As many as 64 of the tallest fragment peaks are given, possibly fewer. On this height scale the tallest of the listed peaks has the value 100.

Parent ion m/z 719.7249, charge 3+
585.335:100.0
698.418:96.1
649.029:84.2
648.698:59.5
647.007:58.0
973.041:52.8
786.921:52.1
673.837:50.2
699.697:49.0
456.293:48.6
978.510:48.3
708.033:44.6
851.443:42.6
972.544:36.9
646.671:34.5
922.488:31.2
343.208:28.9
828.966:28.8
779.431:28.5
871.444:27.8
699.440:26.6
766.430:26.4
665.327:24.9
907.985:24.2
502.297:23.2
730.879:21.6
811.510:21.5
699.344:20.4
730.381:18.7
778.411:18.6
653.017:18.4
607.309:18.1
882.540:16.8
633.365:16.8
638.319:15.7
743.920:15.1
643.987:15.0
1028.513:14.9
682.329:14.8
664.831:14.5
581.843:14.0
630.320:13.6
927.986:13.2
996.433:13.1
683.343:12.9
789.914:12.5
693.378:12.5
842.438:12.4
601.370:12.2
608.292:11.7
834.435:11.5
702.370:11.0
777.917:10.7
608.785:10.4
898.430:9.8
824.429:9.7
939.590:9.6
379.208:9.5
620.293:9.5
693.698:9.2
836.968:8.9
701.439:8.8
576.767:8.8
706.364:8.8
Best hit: LSLGDNAPHEIQALIEIPAR
Match confidence: 90%
PTMs: none | Precursor error: -2.8 ppm | Share of listed intensity explained: 41% | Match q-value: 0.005 | Neutral mass: 2156.153 Da | Order not shown by the fragments: L1-S2, G4-A7, P8-Q12, P18-R20
Assigned peaks: y3 at 343.208, y4 at 456.293, y5 at 585.335, b12++ at 638.319, y18+++ at 653.017, b13-H2O++ at 664.831, b13-NH3++ at 665.327, b13++ at 673.837, y6 at 698.418, b14++ at 730.381, b14++ isotope at 730.879, y13++ at 743.920, b15-H2O++ at 777.917, b15-NH3++ at 778.411, b15++ at 786.921, y7 at 811.510, b16-H2O++ at 842.438, b16++ at 851.443, y8 at 882.540, b17++ at 907.985, y17++ at 922.488

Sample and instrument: The study develops a proteomic stable isotope probing method that identifies and quantifies 15N incorporation into thousands of proteins from microbial community samples. It was validated with acid mine drainage biofilm standards of known 15N enrichment and then used to follow 15N flow from established into regrowing biofilms over time. These runs are repeat injections of one dynamic SIP sample at the first time point. Chemoautotrophic acid mine drainage biofilms grown in laboratory bioreactors with (15NH4)2SO4 as nitrogen source; whole-cell protein extract digested and analysed by LC-MS/MS on an LTQ Orbitrap Velos with Orbitrap MS2. Proteins were cut into peptides with trypsin. Mass spectrometer: LTQ Orbitrap Velos. Fragmentation method: CID.